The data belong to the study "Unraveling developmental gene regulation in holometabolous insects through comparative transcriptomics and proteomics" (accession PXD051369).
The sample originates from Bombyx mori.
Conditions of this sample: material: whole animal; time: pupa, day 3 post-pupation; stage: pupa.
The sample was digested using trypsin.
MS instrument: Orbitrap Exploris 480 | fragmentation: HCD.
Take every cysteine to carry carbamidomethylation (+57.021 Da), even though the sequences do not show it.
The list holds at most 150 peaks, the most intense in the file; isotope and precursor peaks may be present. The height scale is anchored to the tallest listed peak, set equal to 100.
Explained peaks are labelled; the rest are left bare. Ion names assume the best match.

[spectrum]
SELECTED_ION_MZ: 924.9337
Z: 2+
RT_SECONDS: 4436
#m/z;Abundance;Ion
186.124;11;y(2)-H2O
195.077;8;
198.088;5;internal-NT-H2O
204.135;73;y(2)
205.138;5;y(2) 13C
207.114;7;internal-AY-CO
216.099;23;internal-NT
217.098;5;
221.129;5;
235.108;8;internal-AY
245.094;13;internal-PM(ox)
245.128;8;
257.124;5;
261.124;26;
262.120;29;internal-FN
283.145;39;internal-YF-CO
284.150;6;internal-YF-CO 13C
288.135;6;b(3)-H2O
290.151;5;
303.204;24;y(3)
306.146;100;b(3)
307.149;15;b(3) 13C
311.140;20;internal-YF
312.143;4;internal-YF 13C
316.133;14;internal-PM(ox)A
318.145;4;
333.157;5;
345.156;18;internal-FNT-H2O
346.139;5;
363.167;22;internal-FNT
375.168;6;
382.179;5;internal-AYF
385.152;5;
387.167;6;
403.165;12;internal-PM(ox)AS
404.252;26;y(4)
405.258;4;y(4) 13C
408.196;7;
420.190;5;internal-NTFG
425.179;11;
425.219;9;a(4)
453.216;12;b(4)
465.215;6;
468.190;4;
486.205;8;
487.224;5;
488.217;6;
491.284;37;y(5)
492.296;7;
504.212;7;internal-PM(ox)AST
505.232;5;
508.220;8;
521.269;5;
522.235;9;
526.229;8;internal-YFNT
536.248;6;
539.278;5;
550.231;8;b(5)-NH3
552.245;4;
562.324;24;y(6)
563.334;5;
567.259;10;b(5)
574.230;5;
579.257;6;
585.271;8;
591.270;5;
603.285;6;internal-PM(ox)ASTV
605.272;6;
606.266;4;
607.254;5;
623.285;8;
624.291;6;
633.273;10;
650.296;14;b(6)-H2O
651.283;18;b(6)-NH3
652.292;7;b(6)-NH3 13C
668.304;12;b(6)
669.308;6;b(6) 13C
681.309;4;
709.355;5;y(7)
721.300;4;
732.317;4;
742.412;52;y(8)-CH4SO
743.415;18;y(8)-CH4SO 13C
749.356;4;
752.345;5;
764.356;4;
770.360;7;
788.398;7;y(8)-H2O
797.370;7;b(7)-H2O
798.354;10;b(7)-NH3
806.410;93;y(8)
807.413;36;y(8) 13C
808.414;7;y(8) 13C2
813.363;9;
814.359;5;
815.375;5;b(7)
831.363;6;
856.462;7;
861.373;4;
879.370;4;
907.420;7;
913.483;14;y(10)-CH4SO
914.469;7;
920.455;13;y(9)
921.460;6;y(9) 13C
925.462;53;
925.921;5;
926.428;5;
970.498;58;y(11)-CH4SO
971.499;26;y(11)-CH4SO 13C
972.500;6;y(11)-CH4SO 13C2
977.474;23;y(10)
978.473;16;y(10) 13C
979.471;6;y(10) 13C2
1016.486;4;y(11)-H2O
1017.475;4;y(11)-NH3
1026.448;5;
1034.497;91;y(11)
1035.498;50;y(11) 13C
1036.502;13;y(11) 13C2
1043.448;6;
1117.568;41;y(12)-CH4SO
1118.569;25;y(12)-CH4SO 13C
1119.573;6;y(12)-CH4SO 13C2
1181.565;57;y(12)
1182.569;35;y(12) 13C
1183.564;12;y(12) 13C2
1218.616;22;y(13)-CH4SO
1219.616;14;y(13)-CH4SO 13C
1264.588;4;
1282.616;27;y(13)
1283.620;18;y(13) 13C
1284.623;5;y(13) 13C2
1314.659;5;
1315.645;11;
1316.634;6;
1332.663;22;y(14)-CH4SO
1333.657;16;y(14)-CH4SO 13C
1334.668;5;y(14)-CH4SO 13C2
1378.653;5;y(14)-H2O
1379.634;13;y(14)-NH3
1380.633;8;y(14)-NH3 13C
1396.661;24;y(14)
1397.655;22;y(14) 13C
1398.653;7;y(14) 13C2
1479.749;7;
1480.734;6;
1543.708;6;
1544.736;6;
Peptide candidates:
- AAYFNTFGGNPM(ox)ASTVGK	very strong, 99%
Formula: C82H121N21O26S; Error: +0.9 ppm; Explained intensity: 78%; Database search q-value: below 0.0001; Protein: Alanine--glyoxylate aminotransferase 2, mitochondrial (A0A8R1WNA8); Taxon: Bombyx mori; Stretches of unproven order: A1-Y3, G17-K18